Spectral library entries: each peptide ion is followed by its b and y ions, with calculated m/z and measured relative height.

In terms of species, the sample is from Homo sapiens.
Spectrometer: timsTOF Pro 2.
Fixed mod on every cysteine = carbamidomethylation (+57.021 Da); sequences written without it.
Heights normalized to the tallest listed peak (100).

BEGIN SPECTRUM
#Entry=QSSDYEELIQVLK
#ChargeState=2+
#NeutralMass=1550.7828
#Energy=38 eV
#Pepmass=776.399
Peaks
- m/z=260.1969; i=92; annotation=y2
- m/z=487.3239; i=51; annotation=y4
- m/z=600.4079; i=32; annotation=y5
- m/z=713.4920; i=100; annotation=y6
- m/z=842.5346; i=55; annotation=y7
- m/z=971.5771; i=59; annotation=y8
- m/z=1249.6675; i=25; annotation=y10
- m/z=1423.7314; i=44; annotation=y12
END SPECTRUM

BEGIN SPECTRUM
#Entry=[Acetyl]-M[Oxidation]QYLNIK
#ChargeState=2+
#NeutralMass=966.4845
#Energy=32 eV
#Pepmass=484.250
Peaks
- m/z=260.1969; i=39; annotation=y2
- m/z=374.2398; i=39; annotation=y3
- m/z=481.1751; i=90; annotation=b3
- m/z=487.3239; i=51; annotation=y4
- m/z=594.2592; i=55; annotation=b4
- m/z=708.3021; i=100; annotation=b5
- m/z=821.3862; i=44; annotation=b6
END SPECTRUM

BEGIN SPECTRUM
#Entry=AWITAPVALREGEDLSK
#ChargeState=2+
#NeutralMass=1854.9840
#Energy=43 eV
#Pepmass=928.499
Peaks
- m/z=258.1237; i=100; annotation=b2
- m/z=347.2289; i=77; annotation=y3
- m/z=371.2078; i=86; annotation=b3
- m/z=543.2925; i=46; annotation=b5
- m/z=1313.7059; i=34; annotation=y12
- m/z=1485.7908; i=31; annotation=y14
- m/z=1509.7697; i=44; annotation=b14
END SPECTRUM

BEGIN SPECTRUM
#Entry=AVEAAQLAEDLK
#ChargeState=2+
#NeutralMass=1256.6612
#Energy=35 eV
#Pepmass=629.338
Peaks
- m/z=300.1554; i=61; annotation=b3
- m/z=371.1925; i=100; annotation=b4
- m/z=375.2238; i=42; annotation=y3
- m/z=504.2664; i=64; annotation=y4
- m/z=575.3035; i=64; annotation=y5
- m/z=688.3876; i=30; annotation=y6
- m/z=816.4462; i=40; annotation=y7
- m/z=883.4520; i=20; annotation=b9
- m/z=887.4833; i=60; annotation=y8
- m/z=958.5204; i=7; annotation=y9
- m/z=1087.5630; i=30; annotation=y10
END SPECTRUM